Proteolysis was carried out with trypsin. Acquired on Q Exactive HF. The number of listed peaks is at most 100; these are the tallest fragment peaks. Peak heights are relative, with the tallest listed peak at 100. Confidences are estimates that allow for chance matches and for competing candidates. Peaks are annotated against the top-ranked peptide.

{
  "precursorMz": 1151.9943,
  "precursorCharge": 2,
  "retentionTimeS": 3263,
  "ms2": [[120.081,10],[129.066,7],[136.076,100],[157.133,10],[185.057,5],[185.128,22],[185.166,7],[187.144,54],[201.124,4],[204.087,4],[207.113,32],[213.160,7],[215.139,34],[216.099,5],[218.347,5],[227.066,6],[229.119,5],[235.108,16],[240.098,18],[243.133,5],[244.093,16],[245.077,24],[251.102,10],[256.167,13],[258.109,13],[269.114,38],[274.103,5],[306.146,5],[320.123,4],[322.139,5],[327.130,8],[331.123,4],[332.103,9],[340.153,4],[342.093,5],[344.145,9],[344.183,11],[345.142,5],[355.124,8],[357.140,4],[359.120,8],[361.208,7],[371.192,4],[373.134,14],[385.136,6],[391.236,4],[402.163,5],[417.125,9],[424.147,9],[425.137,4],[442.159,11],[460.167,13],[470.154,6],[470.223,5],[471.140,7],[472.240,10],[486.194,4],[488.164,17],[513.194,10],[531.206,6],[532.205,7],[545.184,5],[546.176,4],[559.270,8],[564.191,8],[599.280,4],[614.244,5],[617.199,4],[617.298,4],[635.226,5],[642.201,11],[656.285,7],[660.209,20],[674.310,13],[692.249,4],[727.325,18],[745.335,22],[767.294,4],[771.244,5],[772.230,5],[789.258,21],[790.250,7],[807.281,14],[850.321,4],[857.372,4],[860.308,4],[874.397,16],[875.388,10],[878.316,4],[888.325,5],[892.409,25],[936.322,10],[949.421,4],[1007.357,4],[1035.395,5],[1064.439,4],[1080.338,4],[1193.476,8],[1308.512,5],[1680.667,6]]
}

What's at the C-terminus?
S, serine.

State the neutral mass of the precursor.
Neutral mass: 2301.974 Da; formula: (m/z − 1.00728) × 2.

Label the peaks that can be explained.
m/z 269.11: y2 +YS
m/z 340.15: y3 +A
m/z 215.14: b2 +TI
m/z 344.18: b3 +E
m/z 472.24: b4 +Q
m/z 559.27: b5 +S
m/z 674.31: b6 +D
m/z 745.34: b7 +A
m/z 892.41: b8 +F
m/z 949.42: b9 +G
m/z 1064.44: b10 +D
m/z 1193.48: b11 +E
m/z 1308.51: b12 +D
m/z 1680.67: b15 +QDE
m/z 251.10: y2-H2O
m/z 322.14: y3-H2O
m/z 656.29: b6-H2O
m/z 727.33: b7-H2O
m/z 874.40: b8-H2O
m/z 875.39: b8-NH3
m/z 187.14: a2
m/z 157.13: int. LA-CO
m/z 185.13: int. LA
m/z 185.17: int. VL-CO
m/z 201.12: int. EV-CO
m/z 207.11: int. AY-CO
m/z 213.16: int. VL
m/z 216.10: int. QS
m/z 227.07: int. DE-H2O
m/z 229.12: int. EV
m/z 235.11: int. AY
m/z 240.10: int. EQ-H2O
m/z 243.13: int. IE
m/z 244.09: int. DQ
m/z 245.08: int. DE
m/z 256.17: int. LAA
m/z 258.11: int. EQ
m/z 274.10: int. SDA
m/z 306.15: int. AAY
m/z 320.12: int. FGD
m/z 327.13: int. EQS-H2O
m/z 331.12: int. QSD
m/z 344.15: int. DEV
m/z 345.14: int. EQS
m/z 355.12: int. EDQ-H2O
m/z 359.12: int. DQD
m/z 371.19: int. IEQ
m/z 373.13: int. EDQ
m/z 402.16: int. QSDA
m/z 417.13: int. GDED
m/z 460.17: int. EQSD
m/z 488.16: int. DEDQ
m/z 120.08: imm F
m/z 136.08: imm Y

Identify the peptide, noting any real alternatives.
TIEQSDAFGDEDQDEVLAAYS
Match confidence: very high, 99%